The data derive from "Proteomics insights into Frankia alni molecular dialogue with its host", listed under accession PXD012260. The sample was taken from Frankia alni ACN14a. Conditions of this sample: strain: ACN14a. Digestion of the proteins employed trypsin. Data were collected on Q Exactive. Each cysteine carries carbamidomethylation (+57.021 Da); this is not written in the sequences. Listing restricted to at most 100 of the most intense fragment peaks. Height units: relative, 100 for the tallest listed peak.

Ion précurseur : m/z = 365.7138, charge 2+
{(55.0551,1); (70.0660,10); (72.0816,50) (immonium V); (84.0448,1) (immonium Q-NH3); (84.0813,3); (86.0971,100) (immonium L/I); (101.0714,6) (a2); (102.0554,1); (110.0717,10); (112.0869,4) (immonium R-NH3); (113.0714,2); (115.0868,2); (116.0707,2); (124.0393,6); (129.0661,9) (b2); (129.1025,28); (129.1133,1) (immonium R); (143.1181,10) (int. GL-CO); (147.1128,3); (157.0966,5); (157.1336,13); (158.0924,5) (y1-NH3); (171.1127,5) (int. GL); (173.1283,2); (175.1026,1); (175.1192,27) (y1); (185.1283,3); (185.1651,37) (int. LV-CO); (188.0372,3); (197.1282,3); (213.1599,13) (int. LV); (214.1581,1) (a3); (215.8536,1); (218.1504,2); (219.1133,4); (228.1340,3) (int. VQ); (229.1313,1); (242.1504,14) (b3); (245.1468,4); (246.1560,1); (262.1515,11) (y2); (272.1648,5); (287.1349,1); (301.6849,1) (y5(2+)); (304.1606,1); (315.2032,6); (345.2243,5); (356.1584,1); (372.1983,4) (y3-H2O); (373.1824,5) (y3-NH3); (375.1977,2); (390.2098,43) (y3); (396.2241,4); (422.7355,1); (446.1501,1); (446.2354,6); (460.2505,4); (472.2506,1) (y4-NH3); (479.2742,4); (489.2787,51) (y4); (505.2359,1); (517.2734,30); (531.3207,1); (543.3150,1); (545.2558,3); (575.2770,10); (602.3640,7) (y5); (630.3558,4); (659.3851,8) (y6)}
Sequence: AGLVQSR
Posterior probability: 99%
Could also be: n/a
Molecular formula: C30H55N11O10
Calculated monoisotopic mass: 729.4133 Da
Error: -0.4 ppm
Bonds covered: 6 of 6
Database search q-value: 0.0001
Precursor neutral mass: 729.413 Da
Residues whose order the peaks leave open: none